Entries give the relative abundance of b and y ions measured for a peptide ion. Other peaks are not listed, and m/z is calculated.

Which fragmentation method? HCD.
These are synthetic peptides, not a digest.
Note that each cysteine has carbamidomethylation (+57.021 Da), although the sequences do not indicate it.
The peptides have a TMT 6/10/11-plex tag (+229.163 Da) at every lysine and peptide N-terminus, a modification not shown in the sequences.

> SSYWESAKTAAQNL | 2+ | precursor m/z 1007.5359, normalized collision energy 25
[317.202,0.130] b1
[374.203,0.040] y3
[404.234,0.110] b2
[567.298,0.200] b3
[617.325,0.050] y6
[699.377,0.260] b8^2
[749.901,0.250] b9^2
[753.377,0.130] b4
[785.419,0.560] b10^2
[820.938,0.580] b11^2
[882.419,0.380] b5
[884.967,1.000] b12^2
[941.989,0.910] b13^2
[969.452,0.100] b6
[974.583,0.150] y7
[1040.489,0.050] b7
[1045.620,0.060] y8
[1132.652,0.250] y9
[1261.695,0.140] y10
[1397.747,0.060] b8
[1447.774,0.100] y11
[1640.868,0.070] b11

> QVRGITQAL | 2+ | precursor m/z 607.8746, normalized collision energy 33
[132.102,0.150] y1
[203.139,0.210] y2
[331.198,0.060] y3
[335.714,0.060] b4^2
[358.229,0.180] b1
[392.256,0.090] b5^2
[432.245,0.040] y4
[442.779,0.170] b6^2
[457.297,0.080] b2
[506.809,0.950] b7^2
[542.327,1.000] b8^2
[602.351,0.010] y6
[613.398,0.070] b3
[758.452,0.040] y7
[783.504,0.050] b5
[857.520,0.100] y8
[884.552,0.070] b6
[1012.610,0.090] b7
[1083.647,0.030] b8

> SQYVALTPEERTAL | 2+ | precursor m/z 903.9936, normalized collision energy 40
[132.102,0.050] y1
[317.202,0.570] b1
[445.261,0.920] b2
[460.288,0.250] y4
[589.330,0.640] y5
[608.324,1.000] b3
[707.393,0.820] b4
[778.430,0.930] b5
[815.426,0.380] y7
[891.514,0.390] b6
[916.473,0.190] y8
[992.561,0.320] b7
[1029.557,0.120] y9
[1100.595,0.230] y10
[1199.663,0.230] y11
[1362.726,0.140] y12

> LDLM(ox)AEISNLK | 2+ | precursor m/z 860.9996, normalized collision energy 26
[343.254,0.428] b1
[376.276,0.571] y1
[458.281,1.000] b2
[489.360,0.143] y2
[571.365,0.286] b3
[603.403,0.143] y3
[690.435,0.428] y4
[718.401,0.143] b4
[803.519,0.286] y5
[918.480,0.143] b6
[932.561,0.143] y6
[1003.599,0.286] y7
[1031.564,0.143] b7
[1263.718,0.286] y9

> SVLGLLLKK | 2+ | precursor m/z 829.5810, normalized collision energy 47
[317.202,1.000] b1
[376.276,0.550] y1
[416.271,0.640] b2
[529.355,0.310] b3
[586.376,0.750] b4
[699.460,0.500] b5
[733.534,0.230] y2
[812.544,0.250] b6
[846.618,0.120] y3
[925.628,0.100] b7
[959.702,0.090] y4
[1129.807,0.100] y6

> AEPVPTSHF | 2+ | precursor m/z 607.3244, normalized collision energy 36
[301.207,0.150] b1
[303.145,0.390] y2
[390.177,0.110] y3
[430.250,0.630] b2
[491.225,0.020] y4
[524.785,0.020] b8^2
[527.303,0.310] b3
[588.278,0.150] y5
[626.371,1.000] b4
[723.424,0.020] b5
[784.399,0.020] y7
[824.472,0.130] b6
[911.504,0.170] b7

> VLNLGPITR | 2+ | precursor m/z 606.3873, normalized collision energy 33
[175.119,0.690] y1
[276.167,0.090] y2
[329.239,0.860] b1
[442.323,0.410] b2
[486.303,0.090] y4
[543.325,0.320] y5
[556.366,0.540] b3
[656.409,0.180] y6
[669.450,0.360] b4
[726.471,1.000] b5
[770.452,0.330] y7
[823.524,0.040] b6
[883.536,0.860] y8
[936.608,0.280] b7
[1037.656,0.170] b8

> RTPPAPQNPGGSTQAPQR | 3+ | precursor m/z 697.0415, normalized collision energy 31
[175.119,0.110] y1
[244.163,0.010] b2^2
[341.216,0.040] b4^2
[376.734,0.140] b5^2
[386.271,0.060] b1
[400.230,0.120] y3
[425.261,0.120] b6^2
[471.267,0.070] y4
[487.319,0.070] b2
[489.290,0.440] b7^2
[499.754,0.460] y10^2
[546.312,1.000] b8^2
[556.776,0.060] y11^2
[594.838,0.080] b9^2
[623.349,0.080] b10^2
[651.859,0.050] b11^2
[669.331,0.170] y13^2
[695.375,0.040] b12^2
[700.374,0.070] y6
[745.899,0.030] b13^2
[752.462,0.310] b5
[787.406,0.060] y7
[801.903,0.210] y16^2
[809.929,0.130] b14^2
[844.427,0.150] y8
[845.447,0.250] b15^2
[852.427,0.010] y17^2
[901.449,0.230] y9
[958.003,0.070] b17^2
[977.573,0.120] b7
[998.501,0.890] y10
[1091.616,0.250] b8
[1112.544,0.240] y11
[1240.603,0.040] y12
[1337.656,0.060] y13
[1408.693,0.010] y14

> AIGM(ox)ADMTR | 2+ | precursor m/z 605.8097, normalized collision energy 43
[175.119,0.920] y1
[276.167,0.130] y2
[301.207,0.880] b1
[407.207,1.000] y3
[414.291,0.280] b2
[471.313,0.300] b3
[522.234,0.060] y4
[593.271,0.140] y5
[618.348,0.030] b4
[804.412,0.040] b6

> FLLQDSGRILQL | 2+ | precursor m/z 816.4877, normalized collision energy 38
[132.102,0.020] y1
[260.160,0.100] y2
[373.245,0.040] y3
[377.239,1.000] b1
[490.323,0.700] b2
[573.827,0.360] b8^2
[603.407,0.420] b3
[630.369,0.100] b9^2
[642.430,0.020] y5
[686.911,0.150] b10^2
[699.451,0.060] y6
[731.465,0.220] b4
[750.940,0.250] b11^2
[786.483,0.990] y7
[846.492,0.580] b5
[901.510,0.150] y8
[933.524,0.060] b6
[990.546,0.040] b7
[1029.569,0.240] y9
[1142.653,0.320] y10
[1255.737,0.280] y11
[1372.815,0.020] b10

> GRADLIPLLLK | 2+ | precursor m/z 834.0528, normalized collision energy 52
[287.192,0.206] b1
[371.724,0.088] b5^2
[376.276,0.412] y1
[443.293,0.265] b2
[476.793,0.029] b7^2
[489.360,0.206] y2
[514.330,0.177] b3
[602.444,0.059] y3
[629.357,1.000] b4
[742.441,0.147] b5
[812.581,0.029] y5
[855.525,0.029] b6

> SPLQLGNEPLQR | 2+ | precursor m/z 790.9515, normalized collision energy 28
[175.119,0.420] y1
[303.178,0.070] y2
[317.202,1.000] b1
[414.255,0.030] b2
[416.262,0.020] y3
[513.314,0.970] y4
[527.339,0.260] b3
[632.854,0.060] y11^2
[642.357,0.070] y5
[655.398,0.510] b4
[756.400,0.060] y6
[768.482,0.220] b5
[813.421,0.390] y7
[825.503,0.130] b6
[926.505,0.330] y8
[939.546,0.180] b7
[1054.564,0.190] y9
[1068.589,0.430] b8
[1165.641,0.020] b9
[1167.648,0.100] y10
[1264.701,0.890] y11
[1278.725,0.050] b10
[1406.784,0.100] b11